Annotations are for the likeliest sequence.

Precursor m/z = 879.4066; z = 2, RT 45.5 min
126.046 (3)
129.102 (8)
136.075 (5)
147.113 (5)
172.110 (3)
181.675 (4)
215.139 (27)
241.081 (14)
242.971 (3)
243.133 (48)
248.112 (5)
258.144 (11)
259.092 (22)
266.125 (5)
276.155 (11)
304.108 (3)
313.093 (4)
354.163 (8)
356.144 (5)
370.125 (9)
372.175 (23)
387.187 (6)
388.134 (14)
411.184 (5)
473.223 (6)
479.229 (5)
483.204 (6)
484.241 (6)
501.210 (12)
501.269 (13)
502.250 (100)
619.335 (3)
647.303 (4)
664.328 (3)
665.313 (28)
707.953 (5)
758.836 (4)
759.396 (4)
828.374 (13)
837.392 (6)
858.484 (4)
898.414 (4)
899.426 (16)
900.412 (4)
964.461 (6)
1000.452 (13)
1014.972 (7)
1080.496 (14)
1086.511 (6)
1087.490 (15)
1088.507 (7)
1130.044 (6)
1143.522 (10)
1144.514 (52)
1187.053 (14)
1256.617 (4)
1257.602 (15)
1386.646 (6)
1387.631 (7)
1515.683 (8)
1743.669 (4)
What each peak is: 129.102 -> y1-H2O | 136.075 -> imm Y | 147.113 -> y1 | 215.139 -> a2 | 241.081 -> internal-EE-H2O | 243.133 -> b2 | 258.144 -> y2-H2O | 259.092 -> internal-EE | 276.155 -> y2 | 354.163 -> b3-H2O | 356.144 -> internal-PQ[Deamidated]E | 370.125 -> internal-EEE-H2O | 372.175 -> b3 | 387.187 -> y3-H2O | 388.134 -> internal-EEE | 483.204 -> b4-H2O | 484.241 -> y4-H2O | 502.250 -> y4 | 647.303 -> y5-H2O | 665.313 -> y5 | 828.374 -> y6 | 1000.452 -> y8 | 1087.490 -> y9 | 1144.514 -> y10 | 1257.602 -> y11 | 1386.646 -> y12 | 1515.683 -> y13
ID: IEEELGSTAYYPQ[Deamidated]EK
Probability correct: 98%
Alternatives: none in contention
Molecular formula: C78H116N16O30
Calculated mass: 1756.8043 Da
Protein match: Enolase (eno, A0A1H4NCQ0)
Location: 411-425
Observed mass: 1756.799 Da
Residues the ladder does not order: I1-E2, T8-A9, P12-Q13

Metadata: Material from Maribacter sp. MAR_2009_72 was analysed. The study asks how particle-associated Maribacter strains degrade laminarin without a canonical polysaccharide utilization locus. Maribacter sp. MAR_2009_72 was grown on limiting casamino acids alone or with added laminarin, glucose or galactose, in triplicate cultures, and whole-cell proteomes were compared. Protease used: trypsin. The instrument in this experiment was Q Exactive HF; ions were fragmented by HCD.